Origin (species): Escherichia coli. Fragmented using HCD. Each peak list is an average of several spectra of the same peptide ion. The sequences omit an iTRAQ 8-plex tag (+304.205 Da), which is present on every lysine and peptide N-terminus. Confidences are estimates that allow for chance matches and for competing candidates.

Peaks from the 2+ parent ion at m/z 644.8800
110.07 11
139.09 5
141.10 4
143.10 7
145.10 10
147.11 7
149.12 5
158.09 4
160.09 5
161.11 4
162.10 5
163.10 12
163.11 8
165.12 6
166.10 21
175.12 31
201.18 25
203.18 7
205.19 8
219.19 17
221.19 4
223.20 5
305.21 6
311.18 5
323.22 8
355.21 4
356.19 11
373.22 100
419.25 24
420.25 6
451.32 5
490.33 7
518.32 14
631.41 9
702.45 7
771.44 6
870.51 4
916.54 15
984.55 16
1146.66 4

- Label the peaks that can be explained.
  175.12 y1 +R; 373.22 y3 +PT; 771.44 y7; 870.51 y8 +V; 419.25 b1 +N; 518.32 b2 +V; 631.41 b3 +L; 702.45 b4 +A; 916.54 b6 +VD; 158.09 y1-NH3; 355.21 y3-H2O; 356.19 y3-NH3; 490.33 a2; 305.21 intact tag

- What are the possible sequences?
  NVLAVDPTR, probability 0.99

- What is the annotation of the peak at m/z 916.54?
  m/z 916.54, ion b6, the first 6 residues (NVLAVD), charge 1+.